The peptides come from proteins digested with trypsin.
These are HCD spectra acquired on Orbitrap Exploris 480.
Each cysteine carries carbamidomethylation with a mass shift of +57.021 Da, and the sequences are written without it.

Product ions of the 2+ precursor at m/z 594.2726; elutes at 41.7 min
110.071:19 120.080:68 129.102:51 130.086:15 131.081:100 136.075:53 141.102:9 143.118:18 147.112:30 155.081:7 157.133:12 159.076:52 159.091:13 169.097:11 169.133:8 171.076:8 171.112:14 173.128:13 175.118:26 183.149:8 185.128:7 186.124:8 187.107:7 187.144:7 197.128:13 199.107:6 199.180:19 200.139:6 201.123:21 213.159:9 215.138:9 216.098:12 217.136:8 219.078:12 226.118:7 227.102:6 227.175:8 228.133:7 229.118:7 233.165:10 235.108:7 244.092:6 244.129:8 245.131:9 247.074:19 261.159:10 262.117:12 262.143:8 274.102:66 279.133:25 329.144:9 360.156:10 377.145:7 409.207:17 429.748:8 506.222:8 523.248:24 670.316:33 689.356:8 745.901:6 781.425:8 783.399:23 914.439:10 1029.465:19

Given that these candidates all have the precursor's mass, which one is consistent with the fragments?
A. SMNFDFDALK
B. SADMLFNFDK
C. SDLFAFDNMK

B; SADMLFNFDK.

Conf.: 99%
Assigned peaks:
- 131.081: a2
- 120.080: imm F
- 274.102: b3
- 159.076: b2
- 129.102: y1-H2O
- 670.316: y5
- 147.112: y1
- 523.248: y4
- 783.399: y6
- 247.074: internal DM
- 1029.465: y8
- 409.207: y3
- 130.086: y1-NH3
- 219.078: internal DM-CO
- 262.117: internal FN
- 233.165: internal LF-CO
- 914.439: y7
- 360.156: internal DML
- 261.159: internal LF
- 245.131: internal ML
- 506.222: y4-NH3
- 217.136: internal ML-CO
- 244.129: y2-H2O
- 377.145: internal NFD